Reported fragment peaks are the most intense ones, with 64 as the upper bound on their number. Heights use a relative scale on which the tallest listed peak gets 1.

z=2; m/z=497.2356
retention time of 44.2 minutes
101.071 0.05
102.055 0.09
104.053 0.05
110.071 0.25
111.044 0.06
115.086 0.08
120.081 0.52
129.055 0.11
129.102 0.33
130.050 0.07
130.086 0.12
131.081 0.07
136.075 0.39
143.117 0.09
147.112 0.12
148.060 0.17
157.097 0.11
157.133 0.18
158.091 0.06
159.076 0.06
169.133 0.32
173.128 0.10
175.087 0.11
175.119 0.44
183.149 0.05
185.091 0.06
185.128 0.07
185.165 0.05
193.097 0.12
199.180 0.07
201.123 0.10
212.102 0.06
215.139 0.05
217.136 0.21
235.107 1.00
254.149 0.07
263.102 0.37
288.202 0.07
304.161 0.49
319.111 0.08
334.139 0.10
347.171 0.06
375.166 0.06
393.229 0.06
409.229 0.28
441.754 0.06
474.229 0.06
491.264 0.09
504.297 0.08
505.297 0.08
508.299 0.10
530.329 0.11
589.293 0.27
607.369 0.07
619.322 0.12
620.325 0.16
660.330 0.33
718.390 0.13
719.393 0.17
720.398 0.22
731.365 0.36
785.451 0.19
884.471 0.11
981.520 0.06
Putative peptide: DFAAGLDER (confidence 0.99)
Chemical formula: C42H64N12O16
Monoisotopic mass: 992.4563 Da
Backbone bonds with an ion: 5 of 8
Order not shown by the fragments: D1-F2, G5-D7
Peak identities: 102.055 -> immonium E; 120.081 -> immonium F; 158.091 -> y(1)-NH3+; 175.119 -> y(1)+; 235.107 -> a(2)+; 263.102 -> b(2)+; 304.161 -> y(2)+; 334.139 -> b(3)+; 347.171 -> int. FAAG; 589.293 -> y(5)+; 660.330 -> y(6)+; 731.365 -> y(7)+

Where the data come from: The sample under study is from Drosophila melanogaster. Proteolysis: trypsin. Run on Q Exactive, fragmented with HCD.